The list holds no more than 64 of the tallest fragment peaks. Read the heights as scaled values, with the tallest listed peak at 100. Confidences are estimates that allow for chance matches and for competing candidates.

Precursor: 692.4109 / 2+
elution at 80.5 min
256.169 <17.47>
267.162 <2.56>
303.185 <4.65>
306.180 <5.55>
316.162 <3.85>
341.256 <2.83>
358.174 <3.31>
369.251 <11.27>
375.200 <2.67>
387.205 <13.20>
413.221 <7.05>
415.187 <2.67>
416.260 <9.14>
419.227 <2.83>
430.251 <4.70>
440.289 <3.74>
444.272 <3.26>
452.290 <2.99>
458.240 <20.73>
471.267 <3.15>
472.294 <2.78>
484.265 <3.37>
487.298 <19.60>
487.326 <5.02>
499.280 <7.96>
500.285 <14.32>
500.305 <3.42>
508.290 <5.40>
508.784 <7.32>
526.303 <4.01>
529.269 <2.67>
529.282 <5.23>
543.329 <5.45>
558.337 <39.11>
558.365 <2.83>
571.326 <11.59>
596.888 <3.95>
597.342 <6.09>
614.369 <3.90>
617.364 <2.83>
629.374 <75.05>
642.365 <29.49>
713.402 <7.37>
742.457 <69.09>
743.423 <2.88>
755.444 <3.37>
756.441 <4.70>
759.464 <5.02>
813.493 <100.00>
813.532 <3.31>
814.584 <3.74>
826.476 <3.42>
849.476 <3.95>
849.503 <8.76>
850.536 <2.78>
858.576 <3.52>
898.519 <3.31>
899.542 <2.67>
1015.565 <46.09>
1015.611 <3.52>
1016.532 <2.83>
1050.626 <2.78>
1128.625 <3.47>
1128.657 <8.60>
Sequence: AALLW(ox)ALAAALQR, 0.90
Modifications: oxidation on W5 | Molecular formula: C64H106N18O16 | Mass error: +2.8 ppm | Backbone bonds with an ion: 8 of 12 | Protein: Aldehyde dehydrogenase family 16 member A1 (ALDH16A1, A6QR56) | Protein positions: 587-599 | Measured neutral mass: 1382.807 Da
Explained peaks: b3 256.17, a4 341.26, b4 369.25, internal LW(ox)A 387.21, y3 416.26, internal W(ox)ALA 458.24, y4 487.30, internal ALLW(ox) 500.29, y9++ 508.29, a5 543.33, y5 558.34, b5 571.33, a6 614.37, y6 629.37, b6 642.37, y7 742.46, b7 755.44, y8 813.49, b8 826.48, y9 1015.57, y10 1128.66

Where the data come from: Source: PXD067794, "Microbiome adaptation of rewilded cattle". Biological source: Bos taurus. Sample conditions: material: feces; setting: rewilded free-ranging herd, forest and coastal foraging; extract: microbial cell protein, in-gel tryptic digest. Protease: trypsin. Instrument | timsTOF Pro.